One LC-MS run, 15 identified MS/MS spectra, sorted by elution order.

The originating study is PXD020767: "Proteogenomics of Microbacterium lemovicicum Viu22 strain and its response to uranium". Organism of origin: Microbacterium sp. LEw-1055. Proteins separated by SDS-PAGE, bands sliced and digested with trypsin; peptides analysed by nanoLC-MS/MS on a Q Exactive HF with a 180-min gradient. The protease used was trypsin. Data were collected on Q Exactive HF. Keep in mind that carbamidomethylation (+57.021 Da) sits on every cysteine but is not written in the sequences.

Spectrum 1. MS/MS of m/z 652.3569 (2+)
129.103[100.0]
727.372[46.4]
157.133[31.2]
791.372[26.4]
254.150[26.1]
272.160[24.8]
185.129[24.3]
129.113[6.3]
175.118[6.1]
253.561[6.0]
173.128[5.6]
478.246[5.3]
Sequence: AISLKPTDGM[+15.9949]VR [90%]
Observed mass: 1302.699 Da
Assigned peaks: 175.118 = y1; 478.246 = y4; 791.372 = y7; 185.129 = b2; 272.160 = b3; 727.372 = y7-CH4SO; 254.150 = b3-H2O; 157.133 = a2; 129.113 = imm. R

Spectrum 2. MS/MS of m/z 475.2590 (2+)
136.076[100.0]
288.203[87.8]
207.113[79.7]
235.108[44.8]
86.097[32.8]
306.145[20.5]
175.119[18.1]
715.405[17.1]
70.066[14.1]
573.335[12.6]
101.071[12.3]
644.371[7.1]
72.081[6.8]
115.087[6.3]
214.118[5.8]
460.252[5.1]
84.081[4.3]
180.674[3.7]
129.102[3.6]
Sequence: AYAALGDIR [99%]
Observed mass: 948.503 Da
Assigned peaks: 175.119 = y1; 288.203 = y2; 460.252 = y4; 573.335 = y5; 644.371 = y6; 715.405 = y7; 235.108 = b2; 306.145 = b3; 207.113 = a2; 86.097 = imm. L/I; 136.076 = imm. Y

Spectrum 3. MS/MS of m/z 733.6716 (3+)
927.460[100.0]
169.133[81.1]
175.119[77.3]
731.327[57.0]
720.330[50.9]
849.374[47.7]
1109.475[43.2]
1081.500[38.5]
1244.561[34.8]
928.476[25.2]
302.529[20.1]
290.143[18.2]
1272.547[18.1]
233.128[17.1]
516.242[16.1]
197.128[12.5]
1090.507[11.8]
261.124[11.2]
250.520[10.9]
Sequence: FATREDEPYYPVNTPEDR [90%]
Observed mass: 2197.993 Da
Assigned peaks: 175.119 = y1; 290.143 = y2; 516.242 = y4; 731.327 = y6; 927.460 = y8; 1090.507 = y9; 720.330 = b6; 849.374 = b7; 1109.475 = b9; 1272.547 = b10; 1244.561 = a10; 169.133 = int PV-CO; 197.128 = int PV; 233.128 = int PY-CO; 261.124 = int PY

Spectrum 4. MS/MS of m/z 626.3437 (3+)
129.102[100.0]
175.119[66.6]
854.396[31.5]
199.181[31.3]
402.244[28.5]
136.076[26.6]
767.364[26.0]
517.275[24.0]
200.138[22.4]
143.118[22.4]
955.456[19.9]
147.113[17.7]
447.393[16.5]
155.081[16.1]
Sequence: AKIVATLGPATSSYDQVR [90%]
Observed mass: 1876.009 Da
Assigned peaks: 175.119 = y1; 402.244 = y3; 517.275 = y4; 767.364 = y6; 854.396 = y7; 200.138 = b2; 155.081 = int GP; 136.076 = imm. Y

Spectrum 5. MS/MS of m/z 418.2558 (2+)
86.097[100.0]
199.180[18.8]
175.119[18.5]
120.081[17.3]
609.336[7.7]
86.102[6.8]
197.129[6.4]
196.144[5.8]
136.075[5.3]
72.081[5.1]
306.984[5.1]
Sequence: LLSLYAR [90%]
Observed mass: 834.497 Da
Assigned peaks: 175.119 = y1; 609.336 = y5; 199.180 = a2; 86.097 = imm. L/I; 136.075 = imm. Y

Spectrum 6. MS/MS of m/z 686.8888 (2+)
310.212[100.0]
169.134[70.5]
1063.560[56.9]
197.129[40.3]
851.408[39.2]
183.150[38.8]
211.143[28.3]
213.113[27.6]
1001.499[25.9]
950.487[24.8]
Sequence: IPVLVGTADASTTK [90%]
Observed mass: 1371.763 Da
Assigned peaks: 851.408 = y9; 950.487 = y10; 1063.560 = y11; 211.143 = b2; 310.212 = b3; 183.150 = a2; 169.134 = int PV-CO; 197.129 = int PV

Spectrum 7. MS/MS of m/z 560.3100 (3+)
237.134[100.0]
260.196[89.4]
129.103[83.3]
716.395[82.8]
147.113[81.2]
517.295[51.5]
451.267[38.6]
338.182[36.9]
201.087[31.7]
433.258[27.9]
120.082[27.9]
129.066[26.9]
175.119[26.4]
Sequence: VHTLVQDAVAQGAELK [90%]
Observed mass: 1677.908 Da
Assigned peaks: 147.113 = y1; 260.196 = y2; 517.295 = y5; 716.395 = y7; 237.134 = b2; 338.182 = b3; 451.267 = b4; 129.103 = y1-H2O; 433.258 = b4-H2O; 129.066 = int GA; 201.087 = int AE

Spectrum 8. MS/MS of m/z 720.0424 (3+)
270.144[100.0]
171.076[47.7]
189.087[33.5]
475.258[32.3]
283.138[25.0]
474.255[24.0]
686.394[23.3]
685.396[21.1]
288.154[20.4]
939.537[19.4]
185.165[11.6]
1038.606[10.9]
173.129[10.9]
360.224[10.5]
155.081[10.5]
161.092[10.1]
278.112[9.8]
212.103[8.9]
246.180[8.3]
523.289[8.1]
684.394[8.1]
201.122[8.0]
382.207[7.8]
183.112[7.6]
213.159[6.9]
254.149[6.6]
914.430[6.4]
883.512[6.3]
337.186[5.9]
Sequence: STVILDEDGRVEHALYNVK [90%]
Observed mass: 2157.105 Da
Assigned peaks: 246.180 = y2; 360.224 = y3; 523.289 = y4; 189.087 = b2; 288.154 = b3; 171.076 = b2-H2O; 270.144 = b3-H2O; 161.092 = a2; 173.129 = int TV-CO; 183.112 = int TV-H2O; 185.165 = int VI-CO; 201.122 = int TV; 213.159 = int VI; 278.112 = int YN

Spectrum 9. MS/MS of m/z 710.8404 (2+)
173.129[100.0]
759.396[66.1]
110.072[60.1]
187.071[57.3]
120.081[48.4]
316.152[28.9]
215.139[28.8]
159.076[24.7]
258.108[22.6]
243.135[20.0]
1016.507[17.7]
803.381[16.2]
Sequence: DAAFNVEELEQR [90%]
Observed mass: 1419.666 Da
Assigned peaks: 803.381 = y6; 1016.507 = y8; 187.071 = b2; 258.108 = b3; 159.076 = a2; 120.081 = imm. F

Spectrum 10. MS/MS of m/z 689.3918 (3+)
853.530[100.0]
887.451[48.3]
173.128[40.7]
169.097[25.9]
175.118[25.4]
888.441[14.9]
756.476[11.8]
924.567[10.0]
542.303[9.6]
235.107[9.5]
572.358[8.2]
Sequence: SATKIDAEAIAAAPALQVVAR [90%]
Observed mass: 2065.154 Da
Assigned peaks: 175.118 = y1; 572.358 = y5; 756.476 = y7; 853.530 = y8; 924.567 = y9; 887.451 = b9; 169.097 = int AP

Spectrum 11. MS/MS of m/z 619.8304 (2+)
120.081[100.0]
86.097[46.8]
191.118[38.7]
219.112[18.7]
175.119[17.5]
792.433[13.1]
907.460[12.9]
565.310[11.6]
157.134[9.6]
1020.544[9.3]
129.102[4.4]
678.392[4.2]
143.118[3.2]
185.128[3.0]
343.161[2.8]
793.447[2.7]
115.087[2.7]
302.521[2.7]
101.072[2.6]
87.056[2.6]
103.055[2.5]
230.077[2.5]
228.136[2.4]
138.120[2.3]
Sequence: FALDNINYIR [99%]
Observed mass: 1237.646 Da
Assigned peaks: 175.119 = y1; 565.310 = y4; 678.392 = y5; 792.433 = y6; 907.460 = y7; 1020.544 = y8; 219.112 = b2; 191.118 = a2; 157.134 = int AL-CO; 185.128 = int AL; 228.136 = int NI; 230.077 = int DN; 343.161 = int LDN; 86.097 = imm. L/I; 87.056 = imm. N; 120.081 = imm. F

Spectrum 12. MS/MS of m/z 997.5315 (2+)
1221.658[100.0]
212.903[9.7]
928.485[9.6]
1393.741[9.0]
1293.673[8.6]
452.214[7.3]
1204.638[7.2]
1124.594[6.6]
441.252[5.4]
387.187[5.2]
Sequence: SALDTLTAPPVGGPTLAQER [90%]
Observed mass: 1993.048 Da
Assigned peaks: 928.485 = y9; 1124.594 = y11; 1221.658 = y12; 1393.741 = y14; 387.187 = b4; 1204.638 = y12-NH3

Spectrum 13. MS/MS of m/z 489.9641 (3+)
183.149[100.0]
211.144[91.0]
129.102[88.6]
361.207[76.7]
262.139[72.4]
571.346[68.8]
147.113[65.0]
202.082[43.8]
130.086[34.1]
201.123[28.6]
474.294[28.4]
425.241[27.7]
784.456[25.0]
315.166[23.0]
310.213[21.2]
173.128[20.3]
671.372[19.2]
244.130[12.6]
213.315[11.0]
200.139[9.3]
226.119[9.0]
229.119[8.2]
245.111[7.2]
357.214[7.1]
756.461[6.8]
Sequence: ISNIKDLLPIVDK [99%]
Observed mass: 1466.870 Da
Assigned peaks: 147.113 = y1; 262.139 = y2; 361.207 = y3; 474.294 = y4; 571.346 = y5; 201.123 = b2; 315.166 = b3; 671.372 = b6; 784.456 = b7; 129.102 = y1-H2O; 130.086 = y1-NH3; 244.130 = y2-H2O; 245.111 = y2-NH3; 173.128 = a2; 756.461 = a7; 183.149 = int LP-CO; 202.082 = int SN; 211.144 = int LP; 229.119 = int DL; 310.213 = int PIV; 357.214 = int IKD; 425.241 = int PIVD

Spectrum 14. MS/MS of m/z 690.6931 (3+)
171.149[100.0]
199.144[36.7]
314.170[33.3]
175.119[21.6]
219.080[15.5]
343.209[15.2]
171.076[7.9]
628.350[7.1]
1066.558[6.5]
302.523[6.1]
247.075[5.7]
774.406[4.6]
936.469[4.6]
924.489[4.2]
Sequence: VVDMSDLGAVAAALEERPAR [90%]
Observed mass: 2069.057 Da
Assigned peaks: 175.119 = y1; 343.209 = y3; 628.350 = y5; 936.469 = y18++; 199.144 = b2; 314.170 = b3; 924.489 = y8-NH3; 1066.558 = y10-NH3; 171.149 = a2; 219.080 = int MS; 247.075 = int DM

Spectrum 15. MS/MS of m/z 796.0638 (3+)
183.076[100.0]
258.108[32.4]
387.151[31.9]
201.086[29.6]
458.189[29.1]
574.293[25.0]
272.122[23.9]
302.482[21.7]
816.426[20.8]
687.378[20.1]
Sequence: [+42.0106]-SAADALTEEERLELELAEQAR [90%]
Observed mass: 2385.170 Da
Assigned peaks: 574.293 = y5; 687.378 = y6; 816.426 = y7; 201.086 = b2; 272.122 = b3; 387.151 = b4; 458.189 = b5; 183.076 = b2-H2O; 258.108 = int EQ